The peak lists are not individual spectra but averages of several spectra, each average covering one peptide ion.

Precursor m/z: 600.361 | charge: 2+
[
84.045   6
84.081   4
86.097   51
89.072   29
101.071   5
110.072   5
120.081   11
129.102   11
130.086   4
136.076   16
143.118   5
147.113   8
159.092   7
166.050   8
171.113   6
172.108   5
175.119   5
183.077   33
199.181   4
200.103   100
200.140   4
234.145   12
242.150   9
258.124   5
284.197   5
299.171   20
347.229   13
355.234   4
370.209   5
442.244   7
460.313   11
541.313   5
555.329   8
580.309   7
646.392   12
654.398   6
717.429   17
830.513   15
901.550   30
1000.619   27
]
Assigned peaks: y1 147.113, y2 234.145, y3 347.229, y4 460.313, y5 646.392, y6 717.429, y7 830.513, y8 901.550, y9 1000.619, b2 200.103, b3 299.171, b4 370.209, y1-H2O 129.102, y1-NH3 130.086, b2-NH3 183.077, a2 172.108, int. VA-CO 143.118, int. VA 171.113, int. AW 258.124, int. VAL 284.197, int. VALA 355.234, int. ALAW 442.244, immonium Q-NH3 84.045, immonium K-NH3 84.081, immonium L/I 86.097, immonium Q 101.071, immonium W 159.092
Proposed sequence: AQVALAWLLSK
Posterior probability: 99%
PTMs: none | Bonds covered: 9 of 10 | Protein: 1-deoxyxylulose-5-phosphate synthase YajO (yajO, P77735) | Organism: Escherichia coli | Stretches of unproven order: A1-Q2

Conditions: The origin of the sample is Escherichia coli. Peptide fragmentation: HCD.